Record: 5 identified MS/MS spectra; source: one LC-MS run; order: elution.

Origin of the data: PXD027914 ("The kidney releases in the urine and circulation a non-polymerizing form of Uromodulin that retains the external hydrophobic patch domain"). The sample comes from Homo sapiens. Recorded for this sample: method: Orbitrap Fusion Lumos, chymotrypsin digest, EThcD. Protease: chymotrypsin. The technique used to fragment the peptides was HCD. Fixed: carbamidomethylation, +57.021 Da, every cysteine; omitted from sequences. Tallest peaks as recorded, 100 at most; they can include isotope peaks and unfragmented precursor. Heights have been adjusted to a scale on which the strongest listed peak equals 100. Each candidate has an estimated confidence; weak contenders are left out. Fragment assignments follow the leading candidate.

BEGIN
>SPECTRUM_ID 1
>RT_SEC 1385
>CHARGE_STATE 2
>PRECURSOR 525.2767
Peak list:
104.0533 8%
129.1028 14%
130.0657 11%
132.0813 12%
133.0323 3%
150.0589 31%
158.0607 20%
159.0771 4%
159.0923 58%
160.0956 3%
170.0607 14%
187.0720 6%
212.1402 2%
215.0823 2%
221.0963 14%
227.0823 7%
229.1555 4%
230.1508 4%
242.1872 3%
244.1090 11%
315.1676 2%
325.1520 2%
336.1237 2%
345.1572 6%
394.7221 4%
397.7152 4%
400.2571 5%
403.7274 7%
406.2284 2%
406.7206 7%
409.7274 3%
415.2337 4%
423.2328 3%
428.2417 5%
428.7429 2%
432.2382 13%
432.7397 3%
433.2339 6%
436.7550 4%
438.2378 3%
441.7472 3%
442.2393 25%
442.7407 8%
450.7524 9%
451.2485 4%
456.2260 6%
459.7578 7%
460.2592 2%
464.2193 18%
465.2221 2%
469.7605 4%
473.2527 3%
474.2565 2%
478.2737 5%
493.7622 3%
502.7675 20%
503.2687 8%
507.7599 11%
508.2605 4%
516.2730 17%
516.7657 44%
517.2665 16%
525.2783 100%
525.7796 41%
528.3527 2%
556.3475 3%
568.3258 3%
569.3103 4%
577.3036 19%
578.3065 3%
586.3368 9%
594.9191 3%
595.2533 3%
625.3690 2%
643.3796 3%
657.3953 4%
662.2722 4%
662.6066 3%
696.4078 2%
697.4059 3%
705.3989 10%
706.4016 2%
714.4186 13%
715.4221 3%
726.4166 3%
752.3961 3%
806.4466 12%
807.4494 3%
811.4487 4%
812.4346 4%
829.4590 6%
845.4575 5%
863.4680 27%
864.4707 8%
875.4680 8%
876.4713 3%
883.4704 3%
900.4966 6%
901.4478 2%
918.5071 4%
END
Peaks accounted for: 104.0533 imm. M, 150.0589 y1, 159.0771 internal-GT, 159.0923 imm. W, 160.0956 imm. W iso1, 187.0720 internal-DA, 212.1402 internal-TK-H2O, 221.0963 y2, 230.1508 internal-TK, 242.1872 internal-KI, 244.1090 b2, 315.1676 internal-KDA, 336.1237 y3, 345.1572 b3, 394.7221 y7-H2O^2, 400.2571 internal-GTKI, 403.7274 y7^2, 406.2284 b7-H2O^2, 406.7206 b7-NH3^2, 415.2337 b7^2, 423.2328 y8-H2O^2, 432.2382 y8^2, 432.7397 y8^2 iso1, 441.7472 b8-H2O^2, 442.2393 b8-NH3^2, 442.7407 b8-NH3^2 iso1, 450.7524 b8^2, 456.2260 b4-NH3, 464.2193 y4, 465.2221 y4 iso1, 473.2527 b4, 516.2730 precursor-H2O^2, 516.7657 precursor-NH3^2, 517.2665 precursor-NH3^2 iso1, 525.2783 precursor^2, 525.7796 precursor^2 iso1, 568.3258 b5-H2O, 569.3103 b5-NH3, 577.3036 y5, 578.3065 y5 iso1, 586.3368 b5, 697.4059 b6-NH3, 705.3989 y6, 706.4016 y6 iso1, 806.4466 y7, 807.4494 y7 iso1, 811.4487 b7-H2O, 812.4346 b7-NH3, 829.4590 b7, 845.4575 y8-H2O, 863.4680 y8, 864.4707 y8 iso1, 883.4704 b8-NH3, 900.4966 b8
First choice: WGTKIKDAM
Estimated confidence: 99%
Mods: none; Formula: C47H76N12O13S; Calculated monoisotopic mass: 1048.5376 Da; Precursor error: +1.2 ppm; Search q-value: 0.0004; Measured neutral mass: 1048.539 Da; Cleavage: one end was not made by the enzyme

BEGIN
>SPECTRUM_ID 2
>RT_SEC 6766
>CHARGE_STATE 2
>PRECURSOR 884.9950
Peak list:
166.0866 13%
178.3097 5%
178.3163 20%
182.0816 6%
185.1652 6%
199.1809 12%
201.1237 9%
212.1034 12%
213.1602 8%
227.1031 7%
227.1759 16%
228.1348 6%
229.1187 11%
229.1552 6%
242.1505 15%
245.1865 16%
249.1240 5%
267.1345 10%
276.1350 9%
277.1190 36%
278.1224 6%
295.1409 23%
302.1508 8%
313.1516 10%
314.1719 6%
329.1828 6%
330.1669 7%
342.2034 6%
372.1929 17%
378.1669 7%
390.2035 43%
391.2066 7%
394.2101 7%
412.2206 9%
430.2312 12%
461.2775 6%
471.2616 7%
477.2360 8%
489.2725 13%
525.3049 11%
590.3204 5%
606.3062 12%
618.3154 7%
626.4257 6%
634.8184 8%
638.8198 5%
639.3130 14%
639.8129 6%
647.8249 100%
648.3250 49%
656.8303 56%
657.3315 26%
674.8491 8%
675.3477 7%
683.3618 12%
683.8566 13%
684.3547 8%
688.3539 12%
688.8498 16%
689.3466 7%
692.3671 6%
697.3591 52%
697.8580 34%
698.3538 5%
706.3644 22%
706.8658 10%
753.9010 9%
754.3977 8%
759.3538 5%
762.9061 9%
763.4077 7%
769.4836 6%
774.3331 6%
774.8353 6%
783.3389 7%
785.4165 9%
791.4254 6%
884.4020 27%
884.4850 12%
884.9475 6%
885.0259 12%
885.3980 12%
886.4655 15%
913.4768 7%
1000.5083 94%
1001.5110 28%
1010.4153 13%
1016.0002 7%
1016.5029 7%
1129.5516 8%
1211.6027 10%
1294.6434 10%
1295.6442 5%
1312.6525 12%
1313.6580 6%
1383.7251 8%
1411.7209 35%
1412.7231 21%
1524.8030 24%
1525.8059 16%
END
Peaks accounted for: 185.1652 internal-VI-CO, 201.1237 internal-TV, 212.1034 internal-NP, 213.1602 internal-VI, 227.1759 y2-H2O, 229.1187 internal-N[Deamidated]L, 245.1865 y2, 295.1409 internal-TNP-H2O, 313.1516 internal-TNP, 329.1828 internal-LTN, 330.1669 b3, 412.2206 internal-PNTV, 525.3049 internal-PNTVI, 606.3062 b11^2, 647.8249 b12-H2O^2, 648.3250 b12-H2O^2 iso1, 656.8303 b12^2, 657.3315 b12^2 iso1, 697.3591 b13-H2O^2, 697.8580 b13-H2O^2 iso1, 698.3538 b13-H2O^2 iso2, 706.3644 b13^2, 706.8658 b13^2 iso1, 753.9010 b14-H2O^2, 754.3977 b14-H2O^2 iso1, 762.9061 b14^2, 763.4077 b14^2 iso1, 769.4836 y7, 785.4165 b7, 1000.5083 b9, 1001.5110 b9 iso1, 1211.6027 b11, 1294.6434 b12-H2O, 1295.6442 b12-H2O iso1, 1312.6525 b12, 1313.6580 b12 iso1, 1383.7251 a13, 1411.7209 b13, 1412.7231 b13 iso1, 1524.8030 b14, 1525.8059 b14 iso1
First choice: LTDARN[Deamidated]LTNPNTVIIL
Estimated confidence: 95%
Mods: deamidation on N6; Formula: C77H133N21O26; Calculated monoisotopic mass: 1767.9731 Da; Precursor error: +1.3 ppm; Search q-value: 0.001; Measured neutral mass: 1767.975 Da

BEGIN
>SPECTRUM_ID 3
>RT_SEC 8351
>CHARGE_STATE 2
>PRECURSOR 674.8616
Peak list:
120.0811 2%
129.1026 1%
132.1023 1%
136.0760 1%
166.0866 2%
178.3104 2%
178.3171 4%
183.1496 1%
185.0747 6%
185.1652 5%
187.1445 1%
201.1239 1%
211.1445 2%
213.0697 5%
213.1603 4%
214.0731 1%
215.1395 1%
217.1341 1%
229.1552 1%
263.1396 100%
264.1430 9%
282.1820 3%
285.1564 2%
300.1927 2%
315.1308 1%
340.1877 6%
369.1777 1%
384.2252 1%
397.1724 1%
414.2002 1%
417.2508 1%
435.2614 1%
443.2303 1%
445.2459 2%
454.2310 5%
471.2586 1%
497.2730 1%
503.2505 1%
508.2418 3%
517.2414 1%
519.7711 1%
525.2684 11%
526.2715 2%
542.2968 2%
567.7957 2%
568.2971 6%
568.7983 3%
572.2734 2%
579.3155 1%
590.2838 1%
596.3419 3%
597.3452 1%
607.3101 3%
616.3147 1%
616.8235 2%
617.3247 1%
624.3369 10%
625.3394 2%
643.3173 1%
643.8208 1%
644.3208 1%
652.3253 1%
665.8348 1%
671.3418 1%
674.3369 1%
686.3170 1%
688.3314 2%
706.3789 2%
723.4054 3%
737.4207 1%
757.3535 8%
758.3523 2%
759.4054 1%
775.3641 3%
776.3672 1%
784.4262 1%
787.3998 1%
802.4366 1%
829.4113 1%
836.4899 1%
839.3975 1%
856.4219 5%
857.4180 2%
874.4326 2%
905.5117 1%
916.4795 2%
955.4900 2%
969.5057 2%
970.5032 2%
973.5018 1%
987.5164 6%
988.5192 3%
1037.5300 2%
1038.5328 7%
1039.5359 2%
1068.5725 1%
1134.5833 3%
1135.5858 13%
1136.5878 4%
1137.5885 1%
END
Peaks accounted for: 120.0811 imm. F, 136.0760 imm. Y, 166.0866 y1, 183.1496 internal-PL-CO, 185.1652 a2, 201.1239 internal-IS, 211.1445 internal-PL, 213.1603 b2, 263.1396 y2, 264.1430 y2 iso1, 282.1820 b3-H2O, 285.1564 internal-NAV, 300.1927 b3, 315.1308 internal-ENA, 340.1877 internal-PLE, 414.2002 internal-ENAV, 445.2459 b4-H2O, 454.2310 internal-PLEN, 503.2505 internal-YPLE, 525.2684 internal-PLENA, 526.2715 internal-PLENA iso1, 542.2968 b5-H2O, 624.3369 internal-PLENAV, 625.3394 internal-PLENAV iso1, 784.4262 b7-H2O, 802.4366 b7, 916.4795 b8, 969.5057 b9-H2O, 970.5032 b9-H2O iso1, 987.5164 b9, 988.5192 b9 iso1, 1068.5725 b10-H2O
First choice: VISYPLENAVPF
Estimated confidence: 99%
Mods: none; Formula: C65H97N13O18; Calculated monoisotopic mass: 1347.7075 Da; Precursor error: +0.9 ppm; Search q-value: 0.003; Measured neutral mass: 1347.709 Da; Cleavage: one end was not made by the enzyme

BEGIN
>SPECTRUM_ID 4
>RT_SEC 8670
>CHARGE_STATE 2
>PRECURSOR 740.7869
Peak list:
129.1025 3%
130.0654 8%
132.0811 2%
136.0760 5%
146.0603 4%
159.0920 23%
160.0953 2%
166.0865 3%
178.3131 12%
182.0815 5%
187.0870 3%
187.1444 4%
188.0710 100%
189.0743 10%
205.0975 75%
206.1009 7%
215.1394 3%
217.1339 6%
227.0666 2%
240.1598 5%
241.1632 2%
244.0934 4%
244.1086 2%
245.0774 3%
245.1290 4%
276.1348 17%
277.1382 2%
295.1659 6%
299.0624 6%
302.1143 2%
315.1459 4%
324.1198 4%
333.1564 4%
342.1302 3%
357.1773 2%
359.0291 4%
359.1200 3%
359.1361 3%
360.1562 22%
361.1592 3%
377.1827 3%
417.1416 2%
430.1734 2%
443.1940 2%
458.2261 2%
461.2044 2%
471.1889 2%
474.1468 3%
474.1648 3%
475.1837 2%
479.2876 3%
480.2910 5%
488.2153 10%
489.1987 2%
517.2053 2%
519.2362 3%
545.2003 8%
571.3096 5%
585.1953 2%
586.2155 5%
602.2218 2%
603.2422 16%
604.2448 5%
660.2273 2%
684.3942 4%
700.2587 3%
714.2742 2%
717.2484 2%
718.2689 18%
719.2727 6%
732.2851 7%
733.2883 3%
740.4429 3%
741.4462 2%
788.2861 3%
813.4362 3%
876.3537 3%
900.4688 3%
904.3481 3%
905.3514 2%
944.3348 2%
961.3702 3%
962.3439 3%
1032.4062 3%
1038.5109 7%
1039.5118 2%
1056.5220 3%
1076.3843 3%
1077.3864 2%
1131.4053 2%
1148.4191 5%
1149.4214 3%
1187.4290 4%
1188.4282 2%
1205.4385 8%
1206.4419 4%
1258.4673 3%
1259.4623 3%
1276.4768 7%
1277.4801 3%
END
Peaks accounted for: 159.0920 imm. W, 160.0953 imm. W iso1, 187.0870 y1-H2O, 205.0975 y1, 206.1009 y1 iso1, 227.0666 b2-H2O, 245.0774 b2, 276.1348 y2, 277.1382 y2 iso1, 315.1459 y3-H2O, 324.1198 b3-H2O, 333.1564 y3, 342.1302 b3, 359.1200 internal-DQD, 359.1361 internal-DWG, 360.1562 internal-DPF, 361.1592 internal-DPF iso1, 417.1416 internal-DDW, 430.1734 internal-DWGA, 461.2044 a4, 471.1889 b4-H2O, 474.1468 internal-DQDD, 474.1648 internal-DDWG, 475.1837 internal-DPFD, 488.2153 internal-PFDQ, 489.1987 b4, 519.2362 y4, 545.2003 internal-QDDW, 586.2155 b5-H2O, 603.2422 internal-PFDQD, 604.2448 internal-PFDQD iso1, 714.2742 b6-H2O, 718.2689 internal-PFDQDD, 719.2727 internal-PFDQDD iso1, 732.2851 b6, 733.2883 b6 iso1, 944.3348 b8-H2O, 962.3439 b8, 1148.4191 b9, 1149.4214 b9 iso1, 1187.4290 b10-H2O, 1188.4282 b10-H2O iso1, 1205.4385 b10, 1206.4419 b10 iso1, 1258.4673 b11-H2O, 1259.4623 b11-H2O iso1, 1276.4768 b11, 1277.4801 b11 iso1
First choice: EDPFDQDDWGAW
Estimated confidence: 99%
Mods: none; Formula: C67H81N15O24; Calculated monoisotopic mass: 1479.5579 Da; Precursor error: +0.9 ppm; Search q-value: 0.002; Measured neutral mass: 1479.559 Da; Cleavage: one end was not made by the enzyme

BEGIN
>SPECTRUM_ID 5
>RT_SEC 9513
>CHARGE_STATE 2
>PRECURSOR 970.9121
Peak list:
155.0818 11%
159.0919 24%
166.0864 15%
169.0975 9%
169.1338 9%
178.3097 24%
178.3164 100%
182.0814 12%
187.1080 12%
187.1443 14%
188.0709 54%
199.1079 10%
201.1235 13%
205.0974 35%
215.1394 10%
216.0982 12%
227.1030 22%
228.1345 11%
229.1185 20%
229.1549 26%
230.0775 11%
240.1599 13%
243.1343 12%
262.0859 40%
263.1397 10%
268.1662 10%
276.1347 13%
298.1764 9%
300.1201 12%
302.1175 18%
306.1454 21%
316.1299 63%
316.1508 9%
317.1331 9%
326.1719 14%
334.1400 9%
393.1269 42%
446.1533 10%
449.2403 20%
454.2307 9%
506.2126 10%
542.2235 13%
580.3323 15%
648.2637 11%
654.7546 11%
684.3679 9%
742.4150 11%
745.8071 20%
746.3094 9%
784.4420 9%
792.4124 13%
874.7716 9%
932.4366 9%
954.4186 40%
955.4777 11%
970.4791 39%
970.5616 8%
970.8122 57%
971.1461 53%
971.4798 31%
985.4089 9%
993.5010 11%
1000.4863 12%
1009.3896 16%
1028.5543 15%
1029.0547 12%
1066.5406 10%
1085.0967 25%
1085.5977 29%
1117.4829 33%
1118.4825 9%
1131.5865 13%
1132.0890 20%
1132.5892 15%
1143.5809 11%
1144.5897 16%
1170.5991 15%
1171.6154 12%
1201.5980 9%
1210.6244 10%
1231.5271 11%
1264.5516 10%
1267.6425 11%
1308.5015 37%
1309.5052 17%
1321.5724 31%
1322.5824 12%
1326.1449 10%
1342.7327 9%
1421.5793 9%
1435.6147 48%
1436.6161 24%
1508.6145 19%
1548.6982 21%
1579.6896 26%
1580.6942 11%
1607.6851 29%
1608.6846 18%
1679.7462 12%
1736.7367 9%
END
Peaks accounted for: 159.0919 imm. W, 205.0974 y1, 262.0859 b2, 316.1299 y2-H2O, 316.1508 internal-SVE, 317.1331 y2-H2O iso1, 334.1400 y2, 393.1269 b3, 506.2126 b4, 954.4186 y8, 1117.4829 y9, 1118.4825 y9 iso1, 1264.5516 y10, 1308.5015 b11, 1309.5052 b11 iso1, 1321.5724 y11, 1322.5824 y11 iso1, 1421.5793 b12, 1435.6147 y12, 1436.6161 y12 iso1, 1508.6145 b13, 1548.6982 y13, 1579.6896 a14, 1580.6942 a14 iso1, 1607.6851 b14, 1608.6846 b14 iso1, 1679.7462 y14, 1736.7367 b15
First choice: TCMINGFYPSDISVEW, carrying a sodium ion in place of a proton (+21.982 Da) at an undetermined site
Estimated confidence: 90%
Measured neutral mass: 1939.810 Da